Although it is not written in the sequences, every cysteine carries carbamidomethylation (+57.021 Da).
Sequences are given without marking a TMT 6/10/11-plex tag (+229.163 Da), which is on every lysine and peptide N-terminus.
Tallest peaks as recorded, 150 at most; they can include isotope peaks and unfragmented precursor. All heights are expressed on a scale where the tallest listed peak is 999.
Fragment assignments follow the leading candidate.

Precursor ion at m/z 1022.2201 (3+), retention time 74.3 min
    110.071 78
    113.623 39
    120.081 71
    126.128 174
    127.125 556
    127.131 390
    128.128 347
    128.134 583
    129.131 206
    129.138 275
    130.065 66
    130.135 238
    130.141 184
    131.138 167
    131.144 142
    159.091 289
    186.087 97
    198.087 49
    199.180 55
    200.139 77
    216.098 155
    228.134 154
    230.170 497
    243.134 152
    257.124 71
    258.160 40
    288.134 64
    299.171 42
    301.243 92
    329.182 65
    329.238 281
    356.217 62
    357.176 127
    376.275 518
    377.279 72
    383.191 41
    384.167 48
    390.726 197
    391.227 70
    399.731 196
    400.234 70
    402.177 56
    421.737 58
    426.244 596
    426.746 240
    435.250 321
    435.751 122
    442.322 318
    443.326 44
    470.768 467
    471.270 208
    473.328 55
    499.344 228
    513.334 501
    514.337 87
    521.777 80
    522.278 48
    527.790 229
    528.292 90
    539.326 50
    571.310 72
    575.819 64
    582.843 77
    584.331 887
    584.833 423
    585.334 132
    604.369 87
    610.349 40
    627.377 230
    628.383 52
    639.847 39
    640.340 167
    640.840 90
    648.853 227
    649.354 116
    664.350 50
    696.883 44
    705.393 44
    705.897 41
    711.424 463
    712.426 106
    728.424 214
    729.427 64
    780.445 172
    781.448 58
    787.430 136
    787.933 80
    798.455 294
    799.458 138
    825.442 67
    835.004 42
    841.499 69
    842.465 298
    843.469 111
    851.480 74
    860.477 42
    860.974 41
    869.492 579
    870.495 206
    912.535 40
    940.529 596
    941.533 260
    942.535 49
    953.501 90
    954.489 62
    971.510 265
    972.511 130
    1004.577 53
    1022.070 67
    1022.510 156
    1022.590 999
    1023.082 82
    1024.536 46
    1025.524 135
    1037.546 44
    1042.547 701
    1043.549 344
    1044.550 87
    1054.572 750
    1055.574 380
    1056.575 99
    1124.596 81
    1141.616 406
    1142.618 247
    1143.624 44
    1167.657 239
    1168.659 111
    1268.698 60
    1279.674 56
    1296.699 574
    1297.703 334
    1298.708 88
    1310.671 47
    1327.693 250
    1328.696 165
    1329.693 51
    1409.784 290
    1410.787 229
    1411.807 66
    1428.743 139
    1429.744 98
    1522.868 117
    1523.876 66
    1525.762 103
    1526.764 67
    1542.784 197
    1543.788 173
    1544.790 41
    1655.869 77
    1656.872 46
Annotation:
* 1054.572 = b9
* 1042.547 = y7
* 940.529 = b8
* 128.134 = reporter
* 869.492 = b7
* 1296.699 = b11
* 127.125 = reporter
* 376.275 = y1
* 513.334 = y2
* 230.170 = tag ion
* 711.424 = b5
* 1141.616 = y8
* 127.131 = reporter
* 1055.574 = b9 M+1
* 128.128 = reporter
* 1043.549 = y7 M+1
* 1297.703 = b11 M+1
* 442.322 = b2
* 842.465 = y5
* 798.455 = b6
* 1409.784 = b12
* 159.091 = immonium W
* 329.238 = b1
* 129.138 = reporter
* 971.510 = y6
* 941.533 = b8 M+1
* 1327.693 = y9
* 1142.618 = y8 M+1
* 1167.657 = b10
* 130.135 = reporter
* 627.377 = y3
* 1410.787 = b12 M+1
* 499.344 = b3
* 728.424 = y4
* 870.495 = b7 M+1
* 129.131 = reporter
* 1542.784 = y11
* 130.141 = reporter
* 126.128 = reporter
* 1543.788 = y11 M+1
* 780.445 = b6-H2O
* 131.138 = reporter
* 1328.696 = y9 M+1
* 216.098 = int. NT
* 228.134 = int. NL
* 243.134 = int. LE
* 131.144 = reporter
* 1428.743 = y10
* 799.458 = b6 M+1
* 1025.524 = y7-NH3
* 972.511 = y6 M+1
* 357.176 = int. NLE
* 1522.868 = b13
* 843.469 = y5 M+1
* 1168.659 = b10 M+1
* 712.426 = b5 M+1
* 1525.762 = y11-NH3
* 1056.575 = b9 M+2
* 1429.744 = y10 M+1
* 186.087 = int. AN
* 301.243 = a1
* 953.501 = y6-H2O
* 1298.708 = b11 M+2
* 514.337 = y2 M+1
* 1044.550 = y7 M+2
* 1124.596 = y8-NH3
* 521.777 = y7++
* 110.071 = immonium H
* 200.139 = int. NL-CO
* 1655.869 = y12
* 851.480 = b7-H2O
* 377.279 = y1 M+1
* 571.310 = y8++
* 257.124 = int. AAN
* 841.499 = a7
* 825.442 = y5-NH3
* 1526.764 = y11-NH3 M+1
* 1523.876 = b13 M+1
* 329.182 = int. INT
* 729.427 = y4 M+1
* 288.134 = int. TW
* 356.217 = int. LEL
* 954.489 = y6-NH3
* 1268.698 = a11
* 421.737 = y5++
* 781.448 = b6-H2O M+1
* 402.177 = int. NTW
* 1279.674 = b11-NH3
* 628.383 = y3 M+1
* 1329.693 = y9 M+2
* 664.350 = y9++
* 198.087 = int. NT-H2O
* 942.535 = b8 M+2
* 522.278 = y7++ M+1
* 384.167 = int. NTW-H2O
* 1310.671 = y9-NH3
* 1656.872 = y12 M+1
* 1024.536 = y7-H2O
* 1037.546 = b9-NH3
* 443.326 = b2 M+1
* 1143.624 = y8 M+2
* 299.171 = int. ANL
* 383.191 = int. LGPD
* 1544.790 = y11 M+2
* 610.349 = y3-NH3
* 912.535 = a8
Top candidate: VLGPDSAANLELINTWVAENTNHK (99%)
Chemical formula: C130[13C]8H220N34[15N]2O42
Theoretical neutral mass: 3063.6395 Da
Mass error: -0.3 ppm
Matched intensity: 73%
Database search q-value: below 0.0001
Protein: Plasma protease C1 inhibitor (Serping1, P97290)
Position in protein: 255-278
Taxon: Mus musculus

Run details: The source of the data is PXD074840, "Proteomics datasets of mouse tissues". The sample originates from Mus musculus. The sample: strain: C57BL/6N; sex: male and female mixed in TMT set. Proteins were digested with trypsin. The peptide ions were fragmented by HCD; the mass spectrometer was Orbitrap Exploris 240.